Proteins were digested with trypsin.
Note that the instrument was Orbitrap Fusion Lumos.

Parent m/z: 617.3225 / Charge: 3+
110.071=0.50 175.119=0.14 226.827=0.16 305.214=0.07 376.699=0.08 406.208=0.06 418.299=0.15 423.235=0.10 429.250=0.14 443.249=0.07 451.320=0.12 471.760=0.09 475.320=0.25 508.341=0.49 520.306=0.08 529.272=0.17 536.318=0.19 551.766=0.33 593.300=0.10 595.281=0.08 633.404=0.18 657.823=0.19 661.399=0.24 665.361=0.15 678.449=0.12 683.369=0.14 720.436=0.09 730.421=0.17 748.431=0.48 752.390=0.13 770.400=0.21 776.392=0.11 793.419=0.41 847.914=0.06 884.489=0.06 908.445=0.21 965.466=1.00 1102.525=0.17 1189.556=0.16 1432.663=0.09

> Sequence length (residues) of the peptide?
The peptide has 13 residues.

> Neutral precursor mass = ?
1848.946 Da, obtained as 3 × (m/z − 1.00728).

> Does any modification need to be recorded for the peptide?
Yes. The peptide carries the following: a TMTpro tag on the N-terminus.

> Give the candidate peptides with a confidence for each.
(+304.21)-LGWSHGDQEIFTR (99%)

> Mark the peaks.
y8 at 965.466, imm. H at 110.071, b4 at 748.431, y6 at 793.419, y9^2 at 551.766, b2 at 475.320, b3 at 661.399, y7 at 908.445, b9^2 at 657.823, y4 at 536.318, a3 at 633.404, b7^2 at 529.272, y9 at 1102.525, b4-H2O at 730.421, y10 at 1189.556, y5 at 665.361, b1 at 418.299, y1 at 175.119, y6-NH3 at 776.392, b8^2 at 593.300, y3 at 423.235, a4 at 720.436, y12 at 1432.663, b6^2 at 471.760, y10^2 at 595.281, b5^2 at 443.249, cleaved tag at 305.214, y3-NH3 at 406.208
Probable co-eluting peptide: (+304.21)-AGSYSLTDAGLGK(+304.21)/3 at m/z 616.68, with y1 at 451.320, y2 at 508.341, b3 at 520.306, y4 at 678.449, b4 at 683.369, b5 at 770.400